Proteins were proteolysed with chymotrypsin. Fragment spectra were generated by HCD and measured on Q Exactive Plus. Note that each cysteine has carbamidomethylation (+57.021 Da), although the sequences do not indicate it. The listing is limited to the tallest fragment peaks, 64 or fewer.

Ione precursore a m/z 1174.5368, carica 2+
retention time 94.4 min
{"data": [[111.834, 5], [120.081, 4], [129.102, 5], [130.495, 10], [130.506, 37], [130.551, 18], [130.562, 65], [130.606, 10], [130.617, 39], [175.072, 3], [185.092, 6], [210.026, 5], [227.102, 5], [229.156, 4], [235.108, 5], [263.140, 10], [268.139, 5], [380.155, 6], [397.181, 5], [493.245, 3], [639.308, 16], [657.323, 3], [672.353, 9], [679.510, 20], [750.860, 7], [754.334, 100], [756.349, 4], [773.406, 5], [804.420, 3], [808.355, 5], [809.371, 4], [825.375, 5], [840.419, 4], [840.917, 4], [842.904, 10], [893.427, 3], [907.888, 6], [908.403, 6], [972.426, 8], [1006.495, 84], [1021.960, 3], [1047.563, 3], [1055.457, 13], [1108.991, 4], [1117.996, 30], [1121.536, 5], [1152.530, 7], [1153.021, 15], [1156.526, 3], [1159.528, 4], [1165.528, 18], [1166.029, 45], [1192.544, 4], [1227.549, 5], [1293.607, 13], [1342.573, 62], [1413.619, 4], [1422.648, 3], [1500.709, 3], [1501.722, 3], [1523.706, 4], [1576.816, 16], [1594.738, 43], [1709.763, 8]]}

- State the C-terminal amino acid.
  Leucine or isoleucine (L/I)

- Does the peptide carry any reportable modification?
  Yes, it bears cyclisation to pyroglutamate on the N-terminus.

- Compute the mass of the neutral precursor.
  By the relation M = (m/z − 1.00728) × 2, M is 2347.059 Da.

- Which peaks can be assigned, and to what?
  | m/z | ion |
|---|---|
| 804.420 | y7 |
| 1006.495 | y9 |
| 1121.536 | y10 |
| 1192.544 | y11 |
| 1293.607 | y12 |
| 1422.648 | y13 |
| 1523.706 | y14 |
| 1594.738 | y15 |
| 1709.763 | y16 |
| 268.139 | b2 |
| 397.181 | b3 |
| 639.308 | b5 |
| 754.334 | b6 |
| 825.375 | b7 |
| 1055.457 | b9 |
| 1156.526 | b10 |
| 1227.549 | b11 |
| 1342.573 | b12 |
| 1413.619 | b13 |
| 907.888 | b16^2+ |
| 972.426 | b17^2+ |
| 1021.960 | b18^2+ |
| 1108.991 | b20^2+ |
| 380.155 | b3-NH3 |
| 493.245 | b4-NH3 |
| 808.355 | b7-NH3 |
| 908.403 | b8-H2O |
| 1165.528 | p-H2O^2+ |
| 1166.029 | p-NH3^2+ |
| 175.072 | internal SS |

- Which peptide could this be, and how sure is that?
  {"[Gln->pyro-Glu]-QRELEDATETADAMNREVSSL": "near certain, 99%"}

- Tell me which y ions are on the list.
  y7, y9, y10, y11, y12, y13, y14, y15 and y16.

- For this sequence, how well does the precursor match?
  The calculated value is m/z 1174.5372, and the resulting error is -0.3 ppm.

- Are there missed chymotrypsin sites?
  1; cleavage was missed after L4.